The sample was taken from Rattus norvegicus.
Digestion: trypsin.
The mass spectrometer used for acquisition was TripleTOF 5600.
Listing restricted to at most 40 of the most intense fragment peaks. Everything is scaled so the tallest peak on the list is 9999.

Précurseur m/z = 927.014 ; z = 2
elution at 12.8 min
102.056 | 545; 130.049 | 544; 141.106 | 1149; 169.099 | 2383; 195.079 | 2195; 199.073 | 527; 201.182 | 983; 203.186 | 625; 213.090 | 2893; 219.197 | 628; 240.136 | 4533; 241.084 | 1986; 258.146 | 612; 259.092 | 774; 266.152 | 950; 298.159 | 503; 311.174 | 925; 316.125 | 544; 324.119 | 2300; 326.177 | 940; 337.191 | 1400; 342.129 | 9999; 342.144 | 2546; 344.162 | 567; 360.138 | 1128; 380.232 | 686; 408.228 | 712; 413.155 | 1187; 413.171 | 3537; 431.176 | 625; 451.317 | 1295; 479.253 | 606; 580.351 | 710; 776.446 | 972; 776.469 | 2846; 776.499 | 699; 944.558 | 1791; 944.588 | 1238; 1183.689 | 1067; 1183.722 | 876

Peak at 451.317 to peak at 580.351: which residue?
Here the gap is 129.034, a match for glutamate (E) with its residue mass of 129.043.

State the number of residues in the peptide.
Length: 16 residues.

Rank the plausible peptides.
[Acetyl]-SETAPAAPAAPAPVEK[iTRAQ8plex]
Posterior probability: 0.99

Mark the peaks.
b3-H2O+	342.129
b4-H2O+	413.171
y4+	776.469
b2-H2O+	241.084
y6+	944.558
y1+	451.317
b3+	360.138
y9+	1183.689
b2+	259.092
y2+	580.351
b4+	431.176
a1+	102.056
b1+	130.049